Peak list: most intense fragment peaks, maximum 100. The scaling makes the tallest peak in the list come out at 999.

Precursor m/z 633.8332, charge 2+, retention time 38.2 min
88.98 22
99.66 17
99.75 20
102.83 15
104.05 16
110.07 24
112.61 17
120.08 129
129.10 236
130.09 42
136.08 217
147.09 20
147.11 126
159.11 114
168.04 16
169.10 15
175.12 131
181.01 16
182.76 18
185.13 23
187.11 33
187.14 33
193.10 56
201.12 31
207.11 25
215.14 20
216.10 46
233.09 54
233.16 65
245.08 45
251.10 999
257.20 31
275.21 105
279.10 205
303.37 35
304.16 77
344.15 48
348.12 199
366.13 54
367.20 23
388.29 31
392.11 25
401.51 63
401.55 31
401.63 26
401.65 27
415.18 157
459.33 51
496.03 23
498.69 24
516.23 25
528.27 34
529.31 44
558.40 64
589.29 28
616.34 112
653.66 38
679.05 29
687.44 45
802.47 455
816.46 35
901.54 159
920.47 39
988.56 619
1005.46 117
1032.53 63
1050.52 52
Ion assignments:
| m/z | ion |
|---|---|
| 129.10 | y1-H2O |
| 130.09 | y1-NH3 |
| 136.08 | imm(Y) |
| 147.11 | y1 |
| 159.11 | int(SV-CO) |
| 169.10 | int(SV-H2O) |
| 185.13 | int(AL) |
| 187.11 | int(SV) |
| 245.08 | int(DE) |
| 251.10 | a2 |
| 257.20 | y2-H2O |
| 275.21 | y2 |
| 279.10 | b2 |
| 344.15 | int(VDE) |
| 348.12 | b3-H2O |
| 366.13 | b3 |
| 388.29 | y3 |
| 415.18 | int(DEVA) |
| 459.33 | y4 |
| 558.40 | y5 |
| 687.44 | y6 |
| 802.47 | y7 |
| 901.54 | y8 |
| 988.56 | y9 |
Putative peptide: DYSVDEVALKK
Posterior probability: 99%
Other contenders: none in contention
Modified residues: none; Molecular formula: C56H91N13O20; Calculated mass: 1265.6503 Da; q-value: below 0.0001; Residues the ladder does not order: D1-Y2

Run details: The sample was prepared from Schistosoma mansoni. enzyme=trypsin. The data come from Q Exactive HF.